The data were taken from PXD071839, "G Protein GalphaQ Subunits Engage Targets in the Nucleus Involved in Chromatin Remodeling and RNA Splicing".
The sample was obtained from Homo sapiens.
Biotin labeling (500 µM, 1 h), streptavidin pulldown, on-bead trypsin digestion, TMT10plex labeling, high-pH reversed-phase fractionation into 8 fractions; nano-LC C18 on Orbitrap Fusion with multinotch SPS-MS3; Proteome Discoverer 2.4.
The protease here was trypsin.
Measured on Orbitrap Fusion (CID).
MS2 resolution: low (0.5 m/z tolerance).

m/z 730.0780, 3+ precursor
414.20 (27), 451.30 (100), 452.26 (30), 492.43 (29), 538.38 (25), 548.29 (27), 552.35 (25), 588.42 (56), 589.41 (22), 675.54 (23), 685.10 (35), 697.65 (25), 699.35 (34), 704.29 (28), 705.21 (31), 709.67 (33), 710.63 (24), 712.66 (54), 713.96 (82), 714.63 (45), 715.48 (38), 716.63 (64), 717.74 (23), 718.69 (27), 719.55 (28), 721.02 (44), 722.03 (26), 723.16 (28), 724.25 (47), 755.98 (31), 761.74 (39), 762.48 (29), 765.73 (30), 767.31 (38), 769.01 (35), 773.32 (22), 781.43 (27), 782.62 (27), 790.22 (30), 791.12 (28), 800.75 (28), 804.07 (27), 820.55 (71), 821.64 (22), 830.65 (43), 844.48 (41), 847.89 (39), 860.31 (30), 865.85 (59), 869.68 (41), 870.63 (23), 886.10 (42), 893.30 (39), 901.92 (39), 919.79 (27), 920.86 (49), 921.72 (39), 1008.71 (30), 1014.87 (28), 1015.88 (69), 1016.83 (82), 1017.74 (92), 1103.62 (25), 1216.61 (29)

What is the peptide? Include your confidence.
(tmtpro)-LLEC(cam)PWLQQQHK(tmtpro) (high, 99%)

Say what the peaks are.
451.30 (y1) | 588.42 (y2) | 716.63 (y3) | 844.48 (y4) | 685.10 (y8++) | 886.10 (y11++) | 820.55 (b4) | 1103.62 (b6) | 552.35 (b6++) | 1216.61 (b7) | 869.68 (b11++) | 724.25 (p-H2O+++) | 452.26 (y1 iso1) | 589.41 (y2 iso1) | 717.74 (y3 iso1) | 821.64 (b4 iso1)

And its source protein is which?
Inositol 1,4,5-trisphosphate-gated calcium channel ITPR3 (ITPR3, Q14573), residues 1508 to 1519.

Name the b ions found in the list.
b4, b6, b7 and b11.

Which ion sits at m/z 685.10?
The identity of the m/z 685.10 peak is y8++: the last 8 residues (PWLQQQHK), charge 2+.

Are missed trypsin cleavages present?
None present.